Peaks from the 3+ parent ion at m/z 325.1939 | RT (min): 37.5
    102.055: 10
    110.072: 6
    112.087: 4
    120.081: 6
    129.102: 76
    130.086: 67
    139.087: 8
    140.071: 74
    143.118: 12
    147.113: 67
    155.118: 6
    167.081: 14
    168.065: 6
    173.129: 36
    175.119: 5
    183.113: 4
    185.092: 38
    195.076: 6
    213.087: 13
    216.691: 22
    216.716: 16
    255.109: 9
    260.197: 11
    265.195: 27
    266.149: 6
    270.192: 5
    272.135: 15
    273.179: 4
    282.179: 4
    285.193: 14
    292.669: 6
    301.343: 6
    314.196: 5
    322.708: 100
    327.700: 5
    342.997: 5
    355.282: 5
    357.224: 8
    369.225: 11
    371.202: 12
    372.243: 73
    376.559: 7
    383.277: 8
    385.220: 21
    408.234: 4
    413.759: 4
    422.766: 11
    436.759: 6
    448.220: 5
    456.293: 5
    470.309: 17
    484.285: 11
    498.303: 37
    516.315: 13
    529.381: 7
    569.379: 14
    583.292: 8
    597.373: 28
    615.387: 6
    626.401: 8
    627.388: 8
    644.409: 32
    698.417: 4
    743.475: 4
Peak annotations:
y(1) +K 147.11
y(2) +L 260.20
y(4) +RL 529.38
y(4)^2+ 265.20
y(5) +D 644.41
y(5)^2+ 322.71
y(6) +V 743.48
y(6)^2+ 372.24
y(7)^2+ +T 422.77
y(7)^3+ 282.18
y(1)-H2O 129.10
y(1)-NH3 130.09
y(5)-H2O 626.40
y(5)-NH3 627.39
y(5)-NH3^2+ 314.20
y(7)-H2O^2+ 413.76
b(2)-H2O 213.09
a(1) 102.06
int. RL 270.19
int. DR 272.14
int. VDR 371.20
int. RLL 383.28
int. DRL 385.22
int. VDRL 484.29
int. DRLL 498.30
immonium R-NH3 112.09
Possible sequences:
1. ETVDRLLK [high, 99%]
Monoisotopic mass: 972.5604 Da | Matched intensity: 58% | Bonds covered: 6 of 7 | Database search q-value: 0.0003 | Order not fixed by the main ion series: R5-L6

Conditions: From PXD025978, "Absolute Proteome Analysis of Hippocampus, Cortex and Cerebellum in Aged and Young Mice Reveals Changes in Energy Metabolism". Organism: Mus musculus. Recorded for this sample: strain: C57BL/10J; extract: SDS lysate, MED FASP LysC and trypsin digest. Digestion protease: trypsin. MS instrument: Q Exactive HF | fragmentation: HCD.